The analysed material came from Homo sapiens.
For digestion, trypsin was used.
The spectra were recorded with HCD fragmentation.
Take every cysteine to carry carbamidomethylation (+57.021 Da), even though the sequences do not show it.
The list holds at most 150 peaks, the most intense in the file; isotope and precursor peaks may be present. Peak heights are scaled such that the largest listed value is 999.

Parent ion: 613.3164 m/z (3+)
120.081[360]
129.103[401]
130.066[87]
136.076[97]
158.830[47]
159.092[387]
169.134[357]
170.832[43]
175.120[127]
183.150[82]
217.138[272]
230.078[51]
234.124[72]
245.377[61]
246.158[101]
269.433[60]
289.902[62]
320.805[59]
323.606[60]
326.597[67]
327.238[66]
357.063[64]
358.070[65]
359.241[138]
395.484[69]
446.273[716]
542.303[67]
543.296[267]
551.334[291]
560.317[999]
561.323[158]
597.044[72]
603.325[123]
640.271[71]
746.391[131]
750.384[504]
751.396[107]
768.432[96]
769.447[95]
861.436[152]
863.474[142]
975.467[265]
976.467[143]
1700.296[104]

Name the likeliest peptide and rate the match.
KVVEM(+15.99)FLNDWNSIAR [high]

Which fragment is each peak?
F immonium = 120.081, W immonium = 159.092, y1 = 175.120, int(ND) = 230.078, y2 = 246.158, b3 = 327.238, y3 = 359.241, y4 = 446.273, y5-H2O = 542.303, y5-NH3 = 543.296, y5 = 560.317, y5 isotope = 561.323, b5 = 603.325, y6 = 746.391, b6 = 750.384, y7 = 861.436, b7 = 863.474, y8 = 975.467, y8 isotope = 976.467

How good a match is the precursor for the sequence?
Expected m/z 613.3137; deviation +4.4 ppm.